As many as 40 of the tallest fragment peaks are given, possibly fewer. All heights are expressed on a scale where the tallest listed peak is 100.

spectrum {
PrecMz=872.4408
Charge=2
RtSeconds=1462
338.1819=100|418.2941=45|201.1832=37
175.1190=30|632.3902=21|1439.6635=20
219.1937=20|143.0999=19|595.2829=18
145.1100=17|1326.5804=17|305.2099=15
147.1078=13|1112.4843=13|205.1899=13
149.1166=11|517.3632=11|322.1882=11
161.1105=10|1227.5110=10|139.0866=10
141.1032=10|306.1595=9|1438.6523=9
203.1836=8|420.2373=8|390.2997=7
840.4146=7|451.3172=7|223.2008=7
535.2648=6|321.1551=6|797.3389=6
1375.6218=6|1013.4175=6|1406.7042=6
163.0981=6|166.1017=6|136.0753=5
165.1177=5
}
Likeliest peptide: (+304.21)-IVDVSESDAADYR
Estimated confidence: 99%
Theoretical neutral mass: 1742.8630 Da | Mass error: +2.3 ppm | Bond coverage: 8 of 12
Identified fragments: 338.1819 is y2 | 418.2941 is b1 | 175.1190 is y1 | 632.3902 is b3 | 595.2829 is y5 | 1326.5804 is y12 | 305.2099 is tag ion | 1112.4843 is y10 | 517.3632 is b2 | 1227.5110 is y11 | 390.2997 is a1 | 321.1551 is y2-NH3 | 797.3389 is y7 | 1013.4175 is y9 | 1406.7042 is b11 | 136.0753 is immonium Y

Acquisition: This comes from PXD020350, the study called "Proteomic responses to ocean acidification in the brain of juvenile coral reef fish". The sample was taken from Acanthochromis polyacanthus. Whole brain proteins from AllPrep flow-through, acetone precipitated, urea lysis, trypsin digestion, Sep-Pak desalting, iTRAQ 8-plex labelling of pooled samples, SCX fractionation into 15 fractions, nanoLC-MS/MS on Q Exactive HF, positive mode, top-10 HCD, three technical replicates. The sample: material: whole brain; time: juvenile, 5 weeks old; extract: protein, tryptic peptides, SCX fractionated; mixed channels: control and elevated CO2 (short-term, long-term, inter-generational) for sensitive and tolerant parental phenotypes. Proteolytic enzyme: trypsin. MS instrument: Q Exactive HF.